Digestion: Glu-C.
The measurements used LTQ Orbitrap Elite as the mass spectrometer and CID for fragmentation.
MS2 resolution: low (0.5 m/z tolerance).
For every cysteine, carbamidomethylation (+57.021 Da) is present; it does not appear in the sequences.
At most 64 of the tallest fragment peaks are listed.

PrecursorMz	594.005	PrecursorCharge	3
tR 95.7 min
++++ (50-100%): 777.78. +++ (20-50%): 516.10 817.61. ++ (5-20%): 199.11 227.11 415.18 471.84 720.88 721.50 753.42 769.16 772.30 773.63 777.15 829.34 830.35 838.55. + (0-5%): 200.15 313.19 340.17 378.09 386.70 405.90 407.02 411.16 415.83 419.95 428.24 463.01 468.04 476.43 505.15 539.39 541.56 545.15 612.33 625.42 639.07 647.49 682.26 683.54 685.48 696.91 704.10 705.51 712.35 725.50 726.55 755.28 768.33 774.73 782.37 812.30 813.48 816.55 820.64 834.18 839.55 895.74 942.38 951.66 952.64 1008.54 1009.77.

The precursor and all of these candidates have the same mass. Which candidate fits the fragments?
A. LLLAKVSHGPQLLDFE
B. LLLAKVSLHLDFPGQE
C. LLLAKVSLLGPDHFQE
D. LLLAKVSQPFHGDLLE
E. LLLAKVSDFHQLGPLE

LLLAKVSLLGPDHFQE, labeled C. Totals of matched b and y ions: 10 for A, 16 for B, 23 for C, 14 for D and 13 for E.

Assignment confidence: confident
Peak labels: 199.11 is a2, 227.11 is b2, 386.70 is y6++, 415.18 is y7++, 471.84 is y8++, 539.39 is b5, 685.48 is y12++, 720.88 is y13++, 725.50 is b7, 726.55 is b7 13C, 753.42 is b14++, 769.16 is y14-NH3++, 772.30 is y6, 777.78 is y14++, 812.30 is y7-NH3, 813.48 is y7-NH3 13C, 829.34 is y7, 830.35 is y7 13C, 834.18 is y15++, 838.55 is b8, 839.55 is b8 13C, 951.66 is b9, 952.64 is b9 13C, 1008.54 is b10